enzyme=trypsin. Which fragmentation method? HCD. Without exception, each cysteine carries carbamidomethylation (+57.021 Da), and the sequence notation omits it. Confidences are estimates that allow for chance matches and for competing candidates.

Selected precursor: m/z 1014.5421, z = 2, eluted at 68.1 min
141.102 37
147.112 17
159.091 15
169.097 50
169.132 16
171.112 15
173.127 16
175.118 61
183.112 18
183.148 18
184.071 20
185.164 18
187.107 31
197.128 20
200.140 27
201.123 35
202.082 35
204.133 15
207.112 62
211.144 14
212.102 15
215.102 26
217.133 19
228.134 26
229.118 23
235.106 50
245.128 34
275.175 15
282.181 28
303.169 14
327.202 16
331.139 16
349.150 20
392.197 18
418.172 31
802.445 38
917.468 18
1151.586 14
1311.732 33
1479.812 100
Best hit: SFNSLPAPALLDVASIAADR, probable, 90%
Modifications: none; Molecular formula: C90H146N24O29; Calculated mass: 2027.0688 Da; Explained intensity: 42%; Measured neutral mass: 2027.070 Da
Matched peaks: 175.118 y1 | 207.112 a2 | 235.106 b2 | 282.181 LPA internal | 331.139 b3-H2O | 349.150 b3 | 418.172 b4-H2O | 802.445 y8 | 917.468 y9 | 1311.732 y13 | 1479.812 y15